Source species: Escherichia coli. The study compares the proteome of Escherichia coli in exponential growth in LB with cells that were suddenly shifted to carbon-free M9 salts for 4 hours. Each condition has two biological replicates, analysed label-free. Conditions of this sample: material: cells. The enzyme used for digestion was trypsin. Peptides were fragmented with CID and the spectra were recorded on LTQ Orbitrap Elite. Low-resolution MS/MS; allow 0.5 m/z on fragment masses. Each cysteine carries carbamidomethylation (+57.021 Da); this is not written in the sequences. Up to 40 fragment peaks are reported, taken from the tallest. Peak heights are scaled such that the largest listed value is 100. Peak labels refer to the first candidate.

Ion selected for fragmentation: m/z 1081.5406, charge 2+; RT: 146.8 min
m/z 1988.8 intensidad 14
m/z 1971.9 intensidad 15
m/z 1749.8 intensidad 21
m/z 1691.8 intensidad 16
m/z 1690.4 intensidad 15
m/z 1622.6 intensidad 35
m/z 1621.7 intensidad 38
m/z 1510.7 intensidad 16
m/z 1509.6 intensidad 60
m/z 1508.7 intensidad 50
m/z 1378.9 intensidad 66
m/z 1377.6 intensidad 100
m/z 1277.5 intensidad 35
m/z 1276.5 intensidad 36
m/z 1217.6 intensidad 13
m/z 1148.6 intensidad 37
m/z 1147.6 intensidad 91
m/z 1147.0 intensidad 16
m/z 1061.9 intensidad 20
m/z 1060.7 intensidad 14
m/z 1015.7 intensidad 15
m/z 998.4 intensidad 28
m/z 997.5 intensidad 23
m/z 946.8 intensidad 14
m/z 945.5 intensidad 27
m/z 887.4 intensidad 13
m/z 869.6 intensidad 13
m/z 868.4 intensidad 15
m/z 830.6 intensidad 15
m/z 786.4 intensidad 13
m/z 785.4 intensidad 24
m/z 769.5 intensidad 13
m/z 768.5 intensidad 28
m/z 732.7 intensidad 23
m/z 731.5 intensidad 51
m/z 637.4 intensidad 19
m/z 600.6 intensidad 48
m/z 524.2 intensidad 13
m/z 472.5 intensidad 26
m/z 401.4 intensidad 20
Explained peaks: 401.4 is y3 +LIR, 472.5 is y4 +A, 600.6 is y5 +Q, 731.5 is y6 +M, 830.6 is y7 +V, 945.5 is y8 +D, 1060.7 is y9 +D, 1147.6 is y10 +S, 1276.5 is y11 +E, 1377.6 is y12 +T, 1508.7 is y13 +M, 1621.7 is y14 +L, 1749.8 is y15 +Q, 785.4 is b7, 1015.7 is b9 +TE, 1217.6 is b11 +SD, 524.2 is b5-NH3, 637.4 is b6-NH3, 768.5 is b7-NH3, 868.4 is b8-H2O, 997.5 is b9-H2O, 998.4 is b9-NH3, 732.7 is y6 M+1, 769.5 is b7-NH3 M+1, 786.4 is b7 M+1, 1148.6 is y10 M+1, 1277.5 is y11 M+1, 1622.6 is y14 M+1
ID: GNQLQLMTESDDVMQALIR (confidence 99%)
PTMs: none | Theoretical neutral mass: 2161.0507 Da | Precursor mass error: +7.4 ppm | Share of listed intensity explained: 76% | Cleavages seen: 13 of 18 | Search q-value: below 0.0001 | Source protein: Cardiolipin synthase A (clsA, Q8XCC6) | Measured neutral mass: 2161.067 Da